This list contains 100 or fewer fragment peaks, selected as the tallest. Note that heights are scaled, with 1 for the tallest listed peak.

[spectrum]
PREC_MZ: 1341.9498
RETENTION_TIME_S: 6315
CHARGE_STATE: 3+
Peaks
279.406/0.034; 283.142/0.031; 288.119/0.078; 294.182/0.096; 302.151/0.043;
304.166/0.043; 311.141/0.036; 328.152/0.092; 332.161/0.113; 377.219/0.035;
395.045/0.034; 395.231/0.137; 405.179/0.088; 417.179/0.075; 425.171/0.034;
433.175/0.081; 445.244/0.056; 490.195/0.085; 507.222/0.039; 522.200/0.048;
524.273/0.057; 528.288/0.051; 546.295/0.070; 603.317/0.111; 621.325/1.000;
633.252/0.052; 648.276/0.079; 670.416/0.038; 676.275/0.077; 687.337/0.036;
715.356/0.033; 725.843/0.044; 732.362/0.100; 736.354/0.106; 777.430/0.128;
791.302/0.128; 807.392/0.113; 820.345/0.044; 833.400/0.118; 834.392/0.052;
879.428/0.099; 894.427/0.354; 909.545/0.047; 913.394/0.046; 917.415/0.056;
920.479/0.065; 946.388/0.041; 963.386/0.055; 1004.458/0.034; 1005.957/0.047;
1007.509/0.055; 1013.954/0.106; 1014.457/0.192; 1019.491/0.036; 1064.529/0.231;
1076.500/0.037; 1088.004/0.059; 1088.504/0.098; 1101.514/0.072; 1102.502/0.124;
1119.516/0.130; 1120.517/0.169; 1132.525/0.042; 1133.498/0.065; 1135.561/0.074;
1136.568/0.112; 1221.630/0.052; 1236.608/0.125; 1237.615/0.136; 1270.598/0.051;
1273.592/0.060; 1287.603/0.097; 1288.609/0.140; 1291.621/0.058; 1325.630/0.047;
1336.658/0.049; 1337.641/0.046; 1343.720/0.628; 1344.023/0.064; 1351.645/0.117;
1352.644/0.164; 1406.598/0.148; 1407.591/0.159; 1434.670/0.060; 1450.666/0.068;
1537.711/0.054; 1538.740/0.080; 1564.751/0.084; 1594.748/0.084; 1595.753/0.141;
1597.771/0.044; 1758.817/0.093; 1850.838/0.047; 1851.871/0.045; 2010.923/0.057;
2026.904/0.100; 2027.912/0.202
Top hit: WLGPYSENATPAYLTGEFPGDYGWDTAGLSADPETFK [99%]
Elemental formula: C186H255N41O60
Theoretical neutral mass: 4022.8163 Da
Intensity explained: 58%
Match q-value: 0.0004
Measured neutral mass: 4022.828 Da
Order taken from the database: W1-T10, P11-A12, L14-F18, P19-Y22, F36-K37
Peaks accounted for: 621.325 [y5], 894.427 [y8], 1064.529 [y10], 2027.912 [y19 iso1], 1014.457 [y19(2+) iso1], 1120.517 [b10 iso1], 1352.644 [y13 iso1], 1595.753 [y15 iso1], 1288.609 [b12 iso1], 395.231 [y3], 1237.615 [y12 iso1], 1119.516 [b10], 1236.608 [y12], 1102.502 [b10-NH3], 1351.645 [y13], 807.392 [y7], 332.161 [int PAY], 603.317 [y5-H2O], 736.354 [y6], 1013.954 [y19(2+)], 2026.904 [y19], 1287.603 [b12], 294.182 [y2], 328.152 [int PET], 405.179 [int GPYS], 490.195 [int PGDYG], 1594.748 [y15], 433.175 [int PGDY], 288.119 [int TGE], 676.275 [int PGDYGW], 417.179 [int FPGD], 1135.561 [y11], 1101.514 [b10-H2O], 546.295 [int PAYLT], 1450.666 [b13], 524.273 [y4], 445.244 [int PAYL], 1007.509 [y9], 1537.711 [y14], 522.200 [int DYGW], 302.151 [int FPG], 377.219 [y3-H2O]

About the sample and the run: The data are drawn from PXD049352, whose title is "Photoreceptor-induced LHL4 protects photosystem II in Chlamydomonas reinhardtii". The sample is from Chlamydomonas reinhardtii. Protease used: trypsin. MS used: Orbitrap Exploris 480.